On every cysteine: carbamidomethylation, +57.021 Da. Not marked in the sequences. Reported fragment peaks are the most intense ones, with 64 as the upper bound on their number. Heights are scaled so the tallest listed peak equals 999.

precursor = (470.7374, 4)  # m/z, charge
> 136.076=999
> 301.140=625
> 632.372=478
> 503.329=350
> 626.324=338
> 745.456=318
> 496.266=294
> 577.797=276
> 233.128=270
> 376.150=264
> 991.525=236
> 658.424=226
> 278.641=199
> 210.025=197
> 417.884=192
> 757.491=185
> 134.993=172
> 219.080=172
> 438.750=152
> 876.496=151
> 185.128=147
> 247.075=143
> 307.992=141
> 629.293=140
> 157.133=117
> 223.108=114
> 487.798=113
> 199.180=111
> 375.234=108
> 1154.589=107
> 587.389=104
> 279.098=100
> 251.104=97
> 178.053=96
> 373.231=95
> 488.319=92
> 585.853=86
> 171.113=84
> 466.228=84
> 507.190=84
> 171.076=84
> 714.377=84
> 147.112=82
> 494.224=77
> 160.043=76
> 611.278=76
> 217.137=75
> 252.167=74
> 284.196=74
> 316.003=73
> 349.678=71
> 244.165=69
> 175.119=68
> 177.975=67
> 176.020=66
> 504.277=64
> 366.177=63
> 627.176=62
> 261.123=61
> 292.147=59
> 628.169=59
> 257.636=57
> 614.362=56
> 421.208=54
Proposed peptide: YKSYSPYDMLESIRK
Confidence in the match: very high, 99%
Modified residues: none
Molecular formula: C85H130N20O26S
Mass error: +1.0 ppm
Matched intensity: 59%
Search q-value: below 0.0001
Measured neutral mass: 1878.920 Da
Residues whose order the peaks leave open: Y1-S5, S12-R14
Peak identities: imm Y = 136.076, y1 = 147.112, DM-CO internal = 219.080, SY-CO internal = 223.108, PY-CO internal = 233.128, DM internal = 247.075, SY internal = 251.104, y4^2 = 252.167, PY internal = 261.123, YD internal = 279.098, y6^2 = 373.231, PYD internal = 376.150, y10^3 = 417.884, y7^2 = 438.750, KSYS internal = 466.228, y8^2 = 496.266, y4 = 503.329, PYDM internal = 507.190, y9^2 = 577.797, b5-H2O = 611.278, y5-H2O = 614.362, y10^2 = 626.324, b5 = 629.293, y5 = 632.372, y6 = 745.456, y7 = 876.496, y8 = 991.525, y9 = 1154.589

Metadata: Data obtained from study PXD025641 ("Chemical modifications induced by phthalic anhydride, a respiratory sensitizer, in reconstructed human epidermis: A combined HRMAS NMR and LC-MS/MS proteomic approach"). Taxonomy: Homo sapiens. The sample: material: reconstructed human epidermis. Digest: trypsin. Measurements were performed with Q Exactive HF as the instrument.